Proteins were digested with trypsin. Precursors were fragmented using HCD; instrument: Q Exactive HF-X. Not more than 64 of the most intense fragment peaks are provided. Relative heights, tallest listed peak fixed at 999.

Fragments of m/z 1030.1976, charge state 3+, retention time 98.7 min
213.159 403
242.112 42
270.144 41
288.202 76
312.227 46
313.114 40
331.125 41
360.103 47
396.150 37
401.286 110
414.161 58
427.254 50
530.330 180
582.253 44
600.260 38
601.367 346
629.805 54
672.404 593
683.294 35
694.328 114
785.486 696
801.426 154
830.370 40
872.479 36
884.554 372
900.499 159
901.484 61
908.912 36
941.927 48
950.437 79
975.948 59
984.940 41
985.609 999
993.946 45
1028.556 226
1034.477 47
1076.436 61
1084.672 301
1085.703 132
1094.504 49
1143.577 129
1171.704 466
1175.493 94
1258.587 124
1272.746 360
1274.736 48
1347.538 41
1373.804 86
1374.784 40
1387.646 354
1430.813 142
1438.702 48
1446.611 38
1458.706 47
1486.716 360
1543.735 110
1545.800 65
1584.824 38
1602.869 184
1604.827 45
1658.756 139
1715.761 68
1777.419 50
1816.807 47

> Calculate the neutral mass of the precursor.
Applying (m/z − 1.00728) × 3 yields 3087.571 Da.

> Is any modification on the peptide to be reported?
The answer is no.

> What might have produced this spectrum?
{"VLVDMSRVQDDEVGDGTTSVTVLAAELLR": 0.99}

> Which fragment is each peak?
y2 (288.202), y3 (401.286), y4 (530.330), y5 (601.367), y6 (672.404), y7 (785.486), y8 (884.554), y9 (985.609), y10 (1084.672), y11 (1171.704), y12 (1272.746), y13 (1373.804), y14 (1430.813), y16 (1602.869), y27(2+) (1438.702), b2 (213.159), b3 (312.227), b4 (427.254), b7 (801.426), b8 (900.499), b9 (1028.556), b10 (1143.577), b11 (1258.587), b11(2+) (629.805), b12 (1387.646), b12(2+) (694.328), b13 (1486.716), b14 (1543.735), b15 (1658.756), b16 (1715.761), b17 (1816.807), b17(2+) (908.912), b18-H2O(2+) (950.437), b19-H2O(2+) (993.946), b21-NH3(2+) (1094.504), int(GDGT) (331.125), int(DDE) (360.103)

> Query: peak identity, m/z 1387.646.
The peak at m/z 1387.646 comes from b12, that is, the first 12 residues (VLVDMSRVQDDE), charge 1+.

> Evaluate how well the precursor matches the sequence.
The m/z calculates to 1030.1992, so the error is -1.6 ppm.

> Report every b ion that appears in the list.
b2, b3, b4, b7, b8, b9, b10, b11, b12, b13, b14, b15, b16 and b17.